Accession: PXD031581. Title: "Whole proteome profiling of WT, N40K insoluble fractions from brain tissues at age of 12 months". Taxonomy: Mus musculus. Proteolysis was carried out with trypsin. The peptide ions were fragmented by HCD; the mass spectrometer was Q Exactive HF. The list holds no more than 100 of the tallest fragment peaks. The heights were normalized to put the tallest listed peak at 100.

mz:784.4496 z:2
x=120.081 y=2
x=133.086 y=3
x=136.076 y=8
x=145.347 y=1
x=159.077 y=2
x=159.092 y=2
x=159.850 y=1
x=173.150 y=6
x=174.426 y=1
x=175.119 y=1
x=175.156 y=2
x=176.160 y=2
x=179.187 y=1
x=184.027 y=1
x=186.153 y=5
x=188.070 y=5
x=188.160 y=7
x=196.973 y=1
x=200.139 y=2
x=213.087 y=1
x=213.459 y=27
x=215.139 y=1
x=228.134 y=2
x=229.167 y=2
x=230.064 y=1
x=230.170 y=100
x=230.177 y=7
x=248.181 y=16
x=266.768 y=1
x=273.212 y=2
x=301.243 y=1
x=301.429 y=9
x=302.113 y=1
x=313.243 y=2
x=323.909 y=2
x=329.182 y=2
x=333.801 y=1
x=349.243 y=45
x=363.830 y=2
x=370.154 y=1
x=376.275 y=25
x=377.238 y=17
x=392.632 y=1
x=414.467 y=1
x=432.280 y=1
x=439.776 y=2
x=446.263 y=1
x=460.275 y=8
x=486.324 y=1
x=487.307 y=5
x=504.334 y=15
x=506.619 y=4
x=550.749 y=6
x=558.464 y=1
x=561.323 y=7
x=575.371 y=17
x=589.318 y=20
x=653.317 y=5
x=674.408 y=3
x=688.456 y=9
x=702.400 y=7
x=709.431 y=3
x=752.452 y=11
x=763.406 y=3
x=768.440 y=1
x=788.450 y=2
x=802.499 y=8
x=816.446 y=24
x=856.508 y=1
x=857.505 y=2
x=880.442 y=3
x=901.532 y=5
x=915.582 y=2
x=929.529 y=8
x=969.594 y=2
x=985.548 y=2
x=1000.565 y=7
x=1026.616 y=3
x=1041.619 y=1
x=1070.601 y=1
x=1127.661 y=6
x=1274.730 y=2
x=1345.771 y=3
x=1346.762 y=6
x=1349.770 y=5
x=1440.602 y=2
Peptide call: [+229.1629]-FM[+15.9949]ELNLAQK[+229.1629]
Confidence: very high
Formula: C65[13C]8H120N14[15N]2O19S | Theoretical neutral mass: 1566.8845 Da | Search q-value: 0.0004 | Neutral mass: 1566.885 Da | Residues the ladder does not order: M2-E3
Peaks accounted for: {"immonium F": 120.081, "intact tag": 230.170, "a1": 349.243, "y1": 376.275, "b1": 377.238, "b2-CH4SO": 460.275, "y2-H2O": 486.324, "y2-NH3": 487.307, "y2": 504.334, "y3": 575.371, "b3-CH4SO": 589.318, "b3": 653.317, "y4": 688.456, "b4-CH4SO": 702.400, "prec-CH4SO^2+": 752.452, "y5": 802.499, "b5-CH4SO": 816.446, "b5": 880.442, "y6": 915.582, "b6-CH4SO": 929.529, "b7-CH4SO": 1000.565, "y7-H2O": 1026.616, "y8-CH4SO": 1127.661}